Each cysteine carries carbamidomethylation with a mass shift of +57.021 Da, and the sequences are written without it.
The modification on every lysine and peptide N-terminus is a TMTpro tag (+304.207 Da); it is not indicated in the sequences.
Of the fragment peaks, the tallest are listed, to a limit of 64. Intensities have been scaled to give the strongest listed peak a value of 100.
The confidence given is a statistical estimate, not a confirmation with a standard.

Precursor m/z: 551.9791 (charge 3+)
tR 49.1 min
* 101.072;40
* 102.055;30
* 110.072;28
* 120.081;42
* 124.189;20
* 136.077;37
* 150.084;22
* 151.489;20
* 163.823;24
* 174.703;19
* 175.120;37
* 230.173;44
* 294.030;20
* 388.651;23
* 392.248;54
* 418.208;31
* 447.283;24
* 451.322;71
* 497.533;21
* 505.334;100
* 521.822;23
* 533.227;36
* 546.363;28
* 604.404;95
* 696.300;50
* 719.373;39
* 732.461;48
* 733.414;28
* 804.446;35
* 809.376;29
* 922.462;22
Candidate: SIVQIIYDENR
Reliability: 0.50
Alternative assignments: SLVQIIYDENR - 0.50
These differ only by I and L, which have the same mass.
Observed mass: 1652.915 Da
Fragment matches under the best match: {"b2": 505.334, "b3": 604.404, "b1": 392.248, "y5": 696.300, "b4": 732.461, "imm. Q": 101.072, "imm. Y": 136.077, "y1": 175.120, "y4": 533.227, "y3": 418.208, "imm. E": 102.055, "y6": 809.376, "y7": 922.462}

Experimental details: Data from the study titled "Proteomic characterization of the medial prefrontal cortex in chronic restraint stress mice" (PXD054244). Species of origin: Mus musculus. Sample details: material: medial prefrontal cortex. Enzymatic digestion was performed using trypsin. What were the spectra measured on? Orbitrap Fusion Lumos.